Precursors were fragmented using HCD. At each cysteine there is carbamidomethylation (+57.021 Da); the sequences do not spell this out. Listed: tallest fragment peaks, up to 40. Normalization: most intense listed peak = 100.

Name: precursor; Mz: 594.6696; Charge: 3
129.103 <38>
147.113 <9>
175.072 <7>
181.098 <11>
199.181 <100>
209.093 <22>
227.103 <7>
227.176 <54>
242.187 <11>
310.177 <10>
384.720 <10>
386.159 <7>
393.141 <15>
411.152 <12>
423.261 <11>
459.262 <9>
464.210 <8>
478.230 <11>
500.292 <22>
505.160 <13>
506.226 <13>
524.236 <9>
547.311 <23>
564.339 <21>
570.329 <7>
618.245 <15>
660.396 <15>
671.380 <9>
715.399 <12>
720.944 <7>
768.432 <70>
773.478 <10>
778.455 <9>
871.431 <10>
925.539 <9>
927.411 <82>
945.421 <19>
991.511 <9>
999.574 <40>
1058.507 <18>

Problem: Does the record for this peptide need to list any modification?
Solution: No reportable modification.

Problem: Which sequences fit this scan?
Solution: {"EPDSILKPELLSAIEK": "99%"}

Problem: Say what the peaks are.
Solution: 999.574 -> y9 | 129.103 -> y1-H2O | 547.311 -> y5 | 500.292 -> y9^2 | 209.093 -> b2-H2O | 564.339 -> y10^2 | 660.396 -> y6 | 411.152 -> b4-H2O | 773.478 -> y7 | 147.113 -> y1 | 991.511 -> b9-H2O | 524.236 -> b5-H2O | 778.455 -> y14^2 | 227.103 -> b2 | 720.944 -> y13^2

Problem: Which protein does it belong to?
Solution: UBX domain-containing protein 6 (UBXN6, Q9BZV1), residues 424 to 439.